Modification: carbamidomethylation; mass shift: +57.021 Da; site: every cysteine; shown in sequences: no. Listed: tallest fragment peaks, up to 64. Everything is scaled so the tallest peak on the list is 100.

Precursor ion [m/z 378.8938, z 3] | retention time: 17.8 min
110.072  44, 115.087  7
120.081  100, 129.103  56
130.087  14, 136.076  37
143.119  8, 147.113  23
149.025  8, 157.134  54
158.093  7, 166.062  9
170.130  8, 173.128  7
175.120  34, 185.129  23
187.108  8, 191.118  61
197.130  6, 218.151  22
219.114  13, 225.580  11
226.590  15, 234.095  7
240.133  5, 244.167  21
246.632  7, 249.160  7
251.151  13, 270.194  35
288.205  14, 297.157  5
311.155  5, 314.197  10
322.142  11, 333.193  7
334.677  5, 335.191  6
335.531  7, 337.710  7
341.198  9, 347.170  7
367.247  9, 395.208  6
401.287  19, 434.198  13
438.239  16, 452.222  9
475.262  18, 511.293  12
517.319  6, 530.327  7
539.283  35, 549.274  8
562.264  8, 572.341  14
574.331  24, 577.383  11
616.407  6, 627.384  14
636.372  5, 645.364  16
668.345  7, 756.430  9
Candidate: LHKEPELLR
Estimated probability: 99%
Molecular formula: C51H87N15O14
Calculated mass: 1133.6557 Da
Bonds covered: 8 of 8
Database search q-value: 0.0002
Precursor neutral mass: 1133.660 Da
Peak labels:
175.12,y1
288.21,y2
401.29,y3
530.33,y4
627.38,y5
314.20,y5^2+
756.43,y6
511.29,y8^2+
341.20,y8^3+
251.15,b2
158.09,y1-17
270.19,y2-18
110.07,immonium H

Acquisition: Species sampled: Arabidopsis thaliana. The sample: strain: Col-0; genotype: wild type; treatment: 15N metabolic labelling. Proteins were cut into peptides with trypsin. Tandem mass spectra were obtained on Orbitrap Exploris 240 by means of HCD fragmentation.